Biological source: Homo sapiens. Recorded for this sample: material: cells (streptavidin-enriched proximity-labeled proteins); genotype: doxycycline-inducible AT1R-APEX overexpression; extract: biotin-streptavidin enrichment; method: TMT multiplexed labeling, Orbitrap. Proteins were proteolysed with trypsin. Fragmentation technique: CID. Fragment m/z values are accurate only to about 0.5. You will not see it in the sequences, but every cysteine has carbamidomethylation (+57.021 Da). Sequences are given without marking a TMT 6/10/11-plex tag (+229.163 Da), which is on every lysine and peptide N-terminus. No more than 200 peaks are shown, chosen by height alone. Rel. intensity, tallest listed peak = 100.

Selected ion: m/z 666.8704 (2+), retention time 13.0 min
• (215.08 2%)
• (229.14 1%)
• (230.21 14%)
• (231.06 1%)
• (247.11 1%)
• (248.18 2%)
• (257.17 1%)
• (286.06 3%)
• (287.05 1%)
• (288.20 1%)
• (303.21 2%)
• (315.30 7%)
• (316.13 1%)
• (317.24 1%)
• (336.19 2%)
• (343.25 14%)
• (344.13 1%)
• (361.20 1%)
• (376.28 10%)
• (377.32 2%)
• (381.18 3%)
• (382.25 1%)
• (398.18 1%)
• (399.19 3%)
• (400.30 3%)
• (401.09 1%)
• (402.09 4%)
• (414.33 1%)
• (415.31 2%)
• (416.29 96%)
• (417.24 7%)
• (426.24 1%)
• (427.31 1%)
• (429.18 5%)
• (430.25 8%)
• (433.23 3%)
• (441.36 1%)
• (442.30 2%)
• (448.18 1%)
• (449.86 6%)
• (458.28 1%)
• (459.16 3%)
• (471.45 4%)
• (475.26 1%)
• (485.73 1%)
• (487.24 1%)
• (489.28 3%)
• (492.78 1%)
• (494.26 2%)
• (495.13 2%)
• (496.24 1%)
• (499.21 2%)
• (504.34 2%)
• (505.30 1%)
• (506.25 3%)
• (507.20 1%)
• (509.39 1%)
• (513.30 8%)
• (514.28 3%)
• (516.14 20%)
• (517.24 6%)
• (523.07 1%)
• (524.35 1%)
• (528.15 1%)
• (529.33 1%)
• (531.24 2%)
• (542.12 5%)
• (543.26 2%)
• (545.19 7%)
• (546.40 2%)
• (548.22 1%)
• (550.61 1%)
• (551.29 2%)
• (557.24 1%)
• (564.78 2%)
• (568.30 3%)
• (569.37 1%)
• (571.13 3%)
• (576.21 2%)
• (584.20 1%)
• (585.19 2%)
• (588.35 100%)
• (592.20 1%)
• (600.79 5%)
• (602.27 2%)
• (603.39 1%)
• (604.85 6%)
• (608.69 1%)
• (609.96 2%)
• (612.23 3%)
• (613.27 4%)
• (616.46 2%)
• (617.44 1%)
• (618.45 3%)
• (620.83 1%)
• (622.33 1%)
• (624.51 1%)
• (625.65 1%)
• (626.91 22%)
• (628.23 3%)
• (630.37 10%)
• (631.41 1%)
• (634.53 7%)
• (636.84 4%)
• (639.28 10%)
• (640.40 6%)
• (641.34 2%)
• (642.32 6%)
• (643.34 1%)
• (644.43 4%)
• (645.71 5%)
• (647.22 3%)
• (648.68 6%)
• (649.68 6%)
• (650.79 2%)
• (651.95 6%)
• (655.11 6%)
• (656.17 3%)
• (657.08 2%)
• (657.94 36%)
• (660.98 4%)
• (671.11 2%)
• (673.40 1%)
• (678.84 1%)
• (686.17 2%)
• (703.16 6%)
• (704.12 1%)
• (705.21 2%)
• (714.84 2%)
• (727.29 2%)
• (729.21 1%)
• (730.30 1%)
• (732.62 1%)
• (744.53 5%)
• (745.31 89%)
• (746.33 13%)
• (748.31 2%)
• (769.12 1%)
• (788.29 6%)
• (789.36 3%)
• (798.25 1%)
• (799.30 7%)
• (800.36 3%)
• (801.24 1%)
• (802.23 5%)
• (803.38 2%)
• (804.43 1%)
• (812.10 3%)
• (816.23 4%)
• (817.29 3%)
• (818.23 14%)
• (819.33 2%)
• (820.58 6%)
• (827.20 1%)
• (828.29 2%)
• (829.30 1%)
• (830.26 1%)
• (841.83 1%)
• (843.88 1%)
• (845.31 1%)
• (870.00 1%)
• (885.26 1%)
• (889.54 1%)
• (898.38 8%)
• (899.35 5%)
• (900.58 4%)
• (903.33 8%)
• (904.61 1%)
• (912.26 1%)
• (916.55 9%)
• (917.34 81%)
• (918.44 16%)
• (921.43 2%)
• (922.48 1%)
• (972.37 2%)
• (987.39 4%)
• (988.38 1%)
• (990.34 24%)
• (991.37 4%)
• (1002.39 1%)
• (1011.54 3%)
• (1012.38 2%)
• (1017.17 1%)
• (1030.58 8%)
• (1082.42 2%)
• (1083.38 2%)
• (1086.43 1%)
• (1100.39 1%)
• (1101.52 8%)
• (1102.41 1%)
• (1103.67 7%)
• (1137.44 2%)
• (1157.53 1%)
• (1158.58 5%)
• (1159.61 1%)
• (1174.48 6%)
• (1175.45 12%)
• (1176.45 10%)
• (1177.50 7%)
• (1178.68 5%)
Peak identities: 303.21 y3 +AGR, 416.29 y4 +L, 531.24 y5 +D, 588.35 y6 +G, 903.33 y9 +SLD, 990.34 y10 +S, 343.25 b1 +L, 430.25 b2 +S, 630.37 b4 +SL, 745.31 b5 +D, 917.34 b7 +GD, 1030.58 b8 +L, 1101.52 b9 +A, 1158.58 b10 +G, 399.19 y4-NH3, 513.30 y5-H2O, 972.37 y10-H2O, 499.21 b3-H2O, 315.30 a1, 489.28 a3, 657.94 parent-H2O(2+), 417.24 y4 13C, 631.41 b4 13C, 746.33 b5 13C, 918.44 b7 13C, 991.37 y10 13C, 1102.41 b9 13C, 1159.61 b10 13C
Candidate sequences:
1. LSSLDGDLAGR (99%)
Share of listed intensity explained: 52%; Bonds covered: 9 of 10; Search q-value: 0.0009; Protein's organism: Homo sapiens; Termini: one end was not made by the enzyme; Order not shown by the fragments: S3-L4